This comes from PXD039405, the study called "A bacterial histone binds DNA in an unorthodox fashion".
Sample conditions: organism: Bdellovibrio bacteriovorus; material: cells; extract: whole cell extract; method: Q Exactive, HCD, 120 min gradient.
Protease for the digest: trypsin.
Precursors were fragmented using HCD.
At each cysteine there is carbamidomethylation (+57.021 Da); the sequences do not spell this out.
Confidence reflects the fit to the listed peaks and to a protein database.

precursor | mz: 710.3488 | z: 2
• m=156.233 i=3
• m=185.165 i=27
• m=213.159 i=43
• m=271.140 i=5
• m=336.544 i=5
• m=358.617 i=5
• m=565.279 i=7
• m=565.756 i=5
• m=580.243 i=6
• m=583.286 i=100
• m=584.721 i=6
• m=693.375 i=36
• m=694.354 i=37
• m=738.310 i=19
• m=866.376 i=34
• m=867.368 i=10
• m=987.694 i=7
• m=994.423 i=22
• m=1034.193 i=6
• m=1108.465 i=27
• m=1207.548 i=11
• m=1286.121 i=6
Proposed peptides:
1) IVVNGAGASAN[Deamidated]SCAK: probable, 85%
Modifications: deamidation on N11
Elemental formula: C57H98N18O22S
Calculated mass: 1418.6824 Da
Precursor error: +0.5 ppm
Explained intensity: 46%
Bond coverage: 6 of 14
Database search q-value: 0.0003
Neutral mass: 1418.683 Da
Stretches of unproven order: I1-V2, G5-A6, G7-A8, S9-A10, N11-K15
Explained peaks:
580.243 → y_5
738.310 → y_7
866.376 → y_9
994.423 → y_11
1108.465 → y_12
1207.548 → y_13
213.159 → b_2
185.165 → a_2
271.140 → internal VNG